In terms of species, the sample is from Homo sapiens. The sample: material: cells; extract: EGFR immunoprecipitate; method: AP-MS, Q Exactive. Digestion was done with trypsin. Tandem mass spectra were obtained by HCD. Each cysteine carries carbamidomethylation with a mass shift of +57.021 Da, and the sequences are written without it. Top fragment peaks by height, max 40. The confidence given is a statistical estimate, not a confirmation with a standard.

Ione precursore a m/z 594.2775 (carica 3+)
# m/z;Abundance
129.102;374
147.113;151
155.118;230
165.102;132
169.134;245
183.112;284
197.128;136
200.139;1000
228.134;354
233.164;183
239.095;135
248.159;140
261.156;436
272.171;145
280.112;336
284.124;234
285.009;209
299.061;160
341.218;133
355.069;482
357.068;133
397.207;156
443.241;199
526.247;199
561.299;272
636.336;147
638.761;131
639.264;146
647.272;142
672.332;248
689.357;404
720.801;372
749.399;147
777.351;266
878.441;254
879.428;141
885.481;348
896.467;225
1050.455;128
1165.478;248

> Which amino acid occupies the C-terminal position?
It is lysine (K).

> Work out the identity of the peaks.
147.113 y1; 261.156 y2; 1050.455 y8; 1165.478 y9; 647.272 y10^2+; 720.801 y11^2+; 777.351 y12^2+; 228.134 b2; 341.218 b3; 129.102 y1-18; 638.761 y10-17^2+; 200.139 a2; 639.264 y10-17^2+ 13C

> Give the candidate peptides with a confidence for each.
NLLFQDCEKEQDNK
Est. probability: 0.99